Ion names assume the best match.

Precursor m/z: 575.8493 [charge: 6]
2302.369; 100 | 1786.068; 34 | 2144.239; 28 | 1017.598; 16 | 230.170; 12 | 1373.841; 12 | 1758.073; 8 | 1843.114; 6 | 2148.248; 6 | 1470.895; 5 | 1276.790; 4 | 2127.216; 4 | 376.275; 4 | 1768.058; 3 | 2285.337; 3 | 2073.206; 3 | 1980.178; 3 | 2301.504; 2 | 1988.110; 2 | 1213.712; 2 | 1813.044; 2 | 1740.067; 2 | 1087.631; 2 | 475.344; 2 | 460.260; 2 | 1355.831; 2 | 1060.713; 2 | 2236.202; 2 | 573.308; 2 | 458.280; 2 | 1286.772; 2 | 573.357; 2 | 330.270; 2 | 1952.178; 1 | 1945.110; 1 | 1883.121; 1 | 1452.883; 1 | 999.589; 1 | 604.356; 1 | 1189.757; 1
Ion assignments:
* 376.275 = y1
* 475.344 = y2
* 1060.713 = y5
* 1189.757 = y6
* 1276.790 = y7
* 1373.841 = y8
* 1470.895 = y9
* 458.280 = b2
* 573.308 = b3
* 1017.598 = b5
* 1213.712 = b7
* 1786.068 = b10
* 1883.121 = b11
* 1980.178 = b12
* 1355.831 = y8-H2O
* 1452.883 = y9-H2O
* 999.589 = b5-H2O
* 1768.058 = b10-H2O
* 1758.073 = a10
* 1952.178 = a12
* 573.357 = int SQK[+229.1629]
* 230.170 = whole tag
First choice: [+229.1629]-EVDSK[+229.1629]PVSQK[+229.1629]PPPPSEK[+229.1629]VEVK[+229.1629]
Confidence in the match: almost certain, 99%
Mods: a TMT 6/10/11-plex tag on the N-terminus, a TMT 6/10/11-plex tag on K5, a TMT 6/10/11-plex tag on K10, a TMT 6/10/11-plex tag on K17 and a TMT 6/10/11-plex tag on K21
Chemical formula: C142[13C]20H270N31[15N]5O44
Monoisotopic mass: 3449.0519 Da
Intensity explained: 42%
Cleavages seen: 13 of 20
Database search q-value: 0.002
From protein: BAG family molecular chaperone regulator 3 (BAG3, O95817)
Protein's organism: Homo sapiens

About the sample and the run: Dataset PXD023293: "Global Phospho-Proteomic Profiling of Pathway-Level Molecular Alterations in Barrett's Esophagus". Source organism: Homo sapiens. Sample conditions: material: esophageal biopsy; multiplexed: Barrett's esophagus, paired adjacent normal and non-Barrett's control biopsies. Proteins were cut into peptides with trypsin. Mass spectrometer: Q Exactive HF-X. Fragments with a clear isotope pattern were recalculated as singly charged ions.